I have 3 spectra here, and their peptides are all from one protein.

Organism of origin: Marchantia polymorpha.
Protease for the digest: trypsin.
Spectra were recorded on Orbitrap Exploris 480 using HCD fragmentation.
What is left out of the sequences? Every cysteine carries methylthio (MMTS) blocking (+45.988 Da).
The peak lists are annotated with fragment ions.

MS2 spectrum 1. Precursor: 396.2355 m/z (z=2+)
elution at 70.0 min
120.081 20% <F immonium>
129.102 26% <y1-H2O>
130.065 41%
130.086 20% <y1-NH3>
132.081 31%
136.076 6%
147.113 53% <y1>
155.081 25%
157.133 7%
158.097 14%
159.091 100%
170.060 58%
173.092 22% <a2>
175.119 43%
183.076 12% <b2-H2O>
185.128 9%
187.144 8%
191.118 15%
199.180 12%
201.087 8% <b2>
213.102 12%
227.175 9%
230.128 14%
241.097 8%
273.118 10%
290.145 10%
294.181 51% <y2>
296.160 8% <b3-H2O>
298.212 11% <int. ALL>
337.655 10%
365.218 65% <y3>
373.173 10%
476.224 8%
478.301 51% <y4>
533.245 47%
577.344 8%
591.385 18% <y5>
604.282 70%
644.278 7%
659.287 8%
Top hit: EALLAFK - 0.99

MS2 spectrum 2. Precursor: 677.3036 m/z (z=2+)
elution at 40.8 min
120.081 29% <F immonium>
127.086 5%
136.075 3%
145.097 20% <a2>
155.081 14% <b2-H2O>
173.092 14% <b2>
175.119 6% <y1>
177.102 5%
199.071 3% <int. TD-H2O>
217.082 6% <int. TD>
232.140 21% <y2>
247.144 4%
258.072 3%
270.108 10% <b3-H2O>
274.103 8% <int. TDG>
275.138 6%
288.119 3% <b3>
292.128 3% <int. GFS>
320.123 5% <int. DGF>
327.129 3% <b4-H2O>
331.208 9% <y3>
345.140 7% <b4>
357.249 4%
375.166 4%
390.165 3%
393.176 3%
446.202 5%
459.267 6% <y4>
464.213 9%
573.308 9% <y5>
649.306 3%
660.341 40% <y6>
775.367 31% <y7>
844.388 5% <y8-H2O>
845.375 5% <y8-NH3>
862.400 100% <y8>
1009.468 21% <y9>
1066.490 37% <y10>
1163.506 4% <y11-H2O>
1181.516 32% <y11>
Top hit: ATDGFSDSNQVGR - 0.99

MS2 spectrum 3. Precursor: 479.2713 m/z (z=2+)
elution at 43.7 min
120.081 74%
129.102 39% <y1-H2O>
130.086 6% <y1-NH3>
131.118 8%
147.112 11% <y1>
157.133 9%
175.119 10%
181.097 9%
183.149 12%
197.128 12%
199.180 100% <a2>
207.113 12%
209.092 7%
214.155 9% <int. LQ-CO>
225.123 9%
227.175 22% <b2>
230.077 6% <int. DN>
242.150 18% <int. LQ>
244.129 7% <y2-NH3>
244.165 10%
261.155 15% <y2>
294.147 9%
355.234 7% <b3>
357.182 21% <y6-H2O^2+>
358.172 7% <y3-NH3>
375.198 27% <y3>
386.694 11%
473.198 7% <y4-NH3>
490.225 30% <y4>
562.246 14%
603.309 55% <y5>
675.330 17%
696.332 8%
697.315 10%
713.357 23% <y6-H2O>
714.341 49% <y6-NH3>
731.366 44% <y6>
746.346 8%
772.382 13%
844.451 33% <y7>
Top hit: ILQLDNNK - 0.99

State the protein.
non-specific serine/threonine protein kinase (AXG93_163s1430, A0A176VCD3).

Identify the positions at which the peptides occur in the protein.
EALLAFK (40-46), ILQLDNNK (237-244), ATDGFSDSNQVGR (576-588).

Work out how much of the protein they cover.
Coverage by residue: 28 of 925 (3%).